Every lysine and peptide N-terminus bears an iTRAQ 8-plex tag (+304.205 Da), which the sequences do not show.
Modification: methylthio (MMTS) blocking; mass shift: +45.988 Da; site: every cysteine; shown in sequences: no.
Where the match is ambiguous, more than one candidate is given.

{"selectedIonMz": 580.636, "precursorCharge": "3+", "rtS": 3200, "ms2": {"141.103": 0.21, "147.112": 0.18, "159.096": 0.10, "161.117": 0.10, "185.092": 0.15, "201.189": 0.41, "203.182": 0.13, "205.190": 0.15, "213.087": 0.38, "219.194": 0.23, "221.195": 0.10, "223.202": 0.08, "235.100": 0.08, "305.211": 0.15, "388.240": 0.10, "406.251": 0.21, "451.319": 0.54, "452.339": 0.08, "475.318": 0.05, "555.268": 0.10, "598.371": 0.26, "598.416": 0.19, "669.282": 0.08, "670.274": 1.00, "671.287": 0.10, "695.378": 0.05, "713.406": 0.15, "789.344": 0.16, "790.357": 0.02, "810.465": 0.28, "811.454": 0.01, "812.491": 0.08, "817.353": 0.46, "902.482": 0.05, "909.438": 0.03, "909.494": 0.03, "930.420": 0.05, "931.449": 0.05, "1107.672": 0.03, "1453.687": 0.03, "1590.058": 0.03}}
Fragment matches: y1 451.319, y3 713.406, y4 810.465, b2 555.268, b3 670.274, b4 817.353, b5 930.420, whole tag 305.211
Call: TCDFLPDFK (almost certain)
PTMs: only the fixed ones | Elemental formula: C65[13C]14H122N16[15N]2O21S2 | Calculated mass: 1738.8884 Da | Intensity explained: 41% | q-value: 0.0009 | Taxon: Homo sapiens | Neutral mass: 1738.886 Da | Order not shown by the fragments: T1-C2, D7-F8

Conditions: Biological source: Homo sapiens. Sample conditions: strain: Calu-3; material: cells. Enzymatic digestion was performed using trypsin. Acquisition instrument: TripleTOF 5600.